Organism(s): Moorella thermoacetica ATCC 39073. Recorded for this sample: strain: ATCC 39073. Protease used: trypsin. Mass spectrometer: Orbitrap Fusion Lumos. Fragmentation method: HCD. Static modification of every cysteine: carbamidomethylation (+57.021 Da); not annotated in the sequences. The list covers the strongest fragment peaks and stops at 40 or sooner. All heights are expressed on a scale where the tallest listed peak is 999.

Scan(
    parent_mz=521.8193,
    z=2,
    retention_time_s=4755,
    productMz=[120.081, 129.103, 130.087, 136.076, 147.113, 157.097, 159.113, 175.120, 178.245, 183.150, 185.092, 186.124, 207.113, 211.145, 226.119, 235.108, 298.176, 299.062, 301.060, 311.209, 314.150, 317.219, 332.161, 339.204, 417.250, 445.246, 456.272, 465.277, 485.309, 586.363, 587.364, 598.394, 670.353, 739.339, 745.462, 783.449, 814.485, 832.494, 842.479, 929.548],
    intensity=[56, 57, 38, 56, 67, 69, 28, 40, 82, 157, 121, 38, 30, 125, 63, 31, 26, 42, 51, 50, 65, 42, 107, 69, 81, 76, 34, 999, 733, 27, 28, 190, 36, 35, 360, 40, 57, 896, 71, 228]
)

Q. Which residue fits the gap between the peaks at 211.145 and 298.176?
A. The step is 87.031; serine (S) has residue mass 87.032 and matches it.

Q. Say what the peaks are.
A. y1 147.113; y3 317.219; y5 485.309; y6 598.394; y7 745.462; y8 832.494; y9 929.548; y9^2 465.277; b2 211.145; b3 298.176; b4 445.246; b8 783.449; y1-H2O 129.103; y1-NH3 130.087; y8-H2O 814.485; y9-H2O^2 456.272; a2 183.150; a4 417.250; int(PS-CO) 157.097; int(PS) 185.092; int(SF-CO) 207.113; int(PAG) 226.119; int(SF) 235.108; int(PSF-H2O) 314.150; int(PSF) 332.161; int(IPAG) 339.204; Imm-F 120.081

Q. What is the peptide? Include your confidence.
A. LPSFIPAGLK 0.99